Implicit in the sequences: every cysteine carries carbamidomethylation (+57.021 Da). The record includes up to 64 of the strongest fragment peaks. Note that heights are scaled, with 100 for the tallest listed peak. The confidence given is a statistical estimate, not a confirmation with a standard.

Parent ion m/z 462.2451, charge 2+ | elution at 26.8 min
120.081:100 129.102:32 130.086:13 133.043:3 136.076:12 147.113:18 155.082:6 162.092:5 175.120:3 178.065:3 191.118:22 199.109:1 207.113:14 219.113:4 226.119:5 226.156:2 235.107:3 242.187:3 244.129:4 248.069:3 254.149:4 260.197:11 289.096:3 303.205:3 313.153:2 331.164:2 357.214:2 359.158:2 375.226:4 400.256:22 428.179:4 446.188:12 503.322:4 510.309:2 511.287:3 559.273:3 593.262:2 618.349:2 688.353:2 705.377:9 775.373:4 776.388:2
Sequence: AFSDKDLK
Certainty: very strong
Could also be: none in contention
Modified residues: none
Monoisotopic mass: 922.4760 Da
Precursor mass error: -0.4 ppm
Cleavages seen: 6 of 7
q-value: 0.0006
Precursor neutral mass: 922.476 Da
Order not shown by the fragments: A1-F2
Labelled peaks: y1 +K at 147.113, y2 +L at 260.197, y3 +D at 375.226, y4 +K at 503.322, y5 +D at 618.349, y6 +S at 705.377, b2 +AF at 219.113, y1-H2O at 129.102, y1-NH3 at 130.086, y2-H2O at 242.187, y3-H2O at 357.214, y6-NH3 at 688.353, a2 at 191.118, internal-FS-CO at 207.113, internal-FS at 235.107, internal-DK at 244.129, internal-SDK-H2O at 313.153, internal-SDK at 331.164, internal-DKD at 359.158, internal-SDKD at 446.188, immonium F at 120.081

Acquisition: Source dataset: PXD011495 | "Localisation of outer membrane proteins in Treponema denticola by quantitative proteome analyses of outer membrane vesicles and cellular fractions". The origin of the sample is Treponema denticola ATCC 35405. The sample: strain: ATCC 35405. Peptides were produced with trypsin as the protease. These spectra were measured on Q Exactive.